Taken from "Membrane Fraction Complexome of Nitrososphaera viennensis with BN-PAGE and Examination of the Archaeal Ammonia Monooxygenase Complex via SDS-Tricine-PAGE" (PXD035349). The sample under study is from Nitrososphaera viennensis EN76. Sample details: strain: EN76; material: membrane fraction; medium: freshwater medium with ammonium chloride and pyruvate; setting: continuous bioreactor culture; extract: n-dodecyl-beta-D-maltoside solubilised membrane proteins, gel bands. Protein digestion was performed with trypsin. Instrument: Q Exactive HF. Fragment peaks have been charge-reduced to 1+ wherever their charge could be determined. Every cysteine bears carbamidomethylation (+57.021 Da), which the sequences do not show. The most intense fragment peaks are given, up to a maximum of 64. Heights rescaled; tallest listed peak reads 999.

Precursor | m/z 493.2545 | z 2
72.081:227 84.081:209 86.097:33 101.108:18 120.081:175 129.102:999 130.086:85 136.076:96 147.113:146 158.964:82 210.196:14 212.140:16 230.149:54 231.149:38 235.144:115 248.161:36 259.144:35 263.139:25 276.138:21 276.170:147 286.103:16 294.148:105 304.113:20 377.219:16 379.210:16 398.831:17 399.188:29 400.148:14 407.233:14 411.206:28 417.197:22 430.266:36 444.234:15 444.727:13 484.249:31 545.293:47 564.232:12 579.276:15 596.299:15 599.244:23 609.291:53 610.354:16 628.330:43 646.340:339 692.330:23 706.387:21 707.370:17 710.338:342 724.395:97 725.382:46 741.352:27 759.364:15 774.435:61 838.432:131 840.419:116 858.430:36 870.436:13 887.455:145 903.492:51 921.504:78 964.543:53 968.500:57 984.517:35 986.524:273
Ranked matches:
1) FKTDSIM(+15.99)K, 0.99
Mods: oxidation on M7 | Molecular formula: C43H72N10O14S | Calculated mass: 984.4950 Da | Precursor error: -0.6 ppm | Cleavages seen: 6 of 7 | Observed mass: 984.494 Da | Stretches of unproven order: D4-S5
Assignments: 129.102 is y1-H2O+, 710.338 is y6+, 646.340 is y6-CH4SO+, 84.081 is imm(K-NH3), 120.081 is imm(F), 276.170 is b2+, 147.113 is y1+, 838.432 is y7+, 294.148 is y2+, 130.086 is y1-NH3+, 774.435 is y7-CH4SO+, 230.149 is y2-CH4SO+, 609.291 is y5+, 545.293 is y5-CH4SO+, 430.266 is y4-CH4SO+, 259.144 is b2-NH3+, 86.097 is imm(L/I), 484.249 is parent-H2O++, 411.206 is y7-NH3++, 692.330 is y6-H2O+, 417.197 is int. TDSI, 276.138 is y2-H2O+, 304.113 is int. TDS, 101.108 is imm(K), 286.103 is int. TDS-H2O, 377.219 is b3+, 579.276 is b5+, 407.233 is y3+